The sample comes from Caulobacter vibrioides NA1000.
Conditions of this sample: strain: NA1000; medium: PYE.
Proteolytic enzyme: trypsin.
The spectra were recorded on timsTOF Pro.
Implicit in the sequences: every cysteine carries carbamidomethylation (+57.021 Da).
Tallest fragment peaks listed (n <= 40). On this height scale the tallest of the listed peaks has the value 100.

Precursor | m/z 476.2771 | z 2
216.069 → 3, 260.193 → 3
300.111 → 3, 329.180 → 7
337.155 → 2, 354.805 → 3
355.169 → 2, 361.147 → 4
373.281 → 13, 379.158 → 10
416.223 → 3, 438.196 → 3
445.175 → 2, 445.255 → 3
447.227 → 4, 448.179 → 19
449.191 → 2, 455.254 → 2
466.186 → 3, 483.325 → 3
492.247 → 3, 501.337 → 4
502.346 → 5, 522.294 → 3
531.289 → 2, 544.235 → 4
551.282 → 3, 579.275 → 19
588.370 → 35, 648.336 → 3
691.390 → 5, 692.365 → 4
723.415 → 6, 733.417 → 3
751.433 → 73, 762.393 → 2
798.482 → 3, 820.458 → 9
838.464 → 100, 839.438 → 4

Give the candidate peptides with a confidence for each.
ISYSQLLK, 99%

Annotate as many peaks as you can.
838.46 = y7 | 751.43 = y6 | 588.37 = y5 | 579.28 = b5 | 373.28 = y3 | 379.16 = internal-YSQ | 820.46 = y7-H2O | 329.18 = internal-SQL | 692.37 = b6 | 501.34 = y4 | 361.15 = internal-YSQ-H2O | 733.42 = y6-H2O | 492.25 = internal-YSQL | 260.19 = y2 | 483.33 = y4-H2O | 551.28 = a5